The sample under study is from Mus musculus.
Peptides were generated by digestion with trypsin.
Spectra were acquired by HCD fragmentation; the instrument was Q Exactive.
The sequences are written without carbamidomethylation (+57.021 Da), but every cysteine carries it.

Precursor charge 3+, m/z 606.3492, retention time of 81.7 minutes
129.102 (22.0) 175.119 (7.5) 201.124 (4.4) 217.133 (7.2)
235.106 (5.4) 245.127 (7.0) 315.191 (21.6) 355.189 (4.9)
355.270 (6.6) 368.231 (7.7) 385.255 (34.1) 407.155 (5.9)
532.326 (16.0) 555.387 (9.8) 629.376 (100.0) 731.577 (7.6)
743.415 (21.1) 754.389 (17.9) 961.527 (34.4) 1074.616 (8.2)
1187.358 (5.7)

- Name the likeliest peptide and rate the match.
  1) KLISISFGDLNPFPLR - 0.99

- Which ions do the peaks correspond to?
  y1 = 175.12; y3 = 385.26; y4 = 532.33; y5 = 629.38; y5(2+) = 315.19; y6 = 743.42; b3 = 355.27; b5 = 555.39; b9 = 961.53; b10 = 1074.62; y3-NH3 = 368.23; internal IS = 201.12; internal PF-CO = 217.13; internal SF = 235.11; internal PF = 245.13; internal SFGD = 407.16

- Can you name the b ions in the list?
  b3, b5, b9 and b10.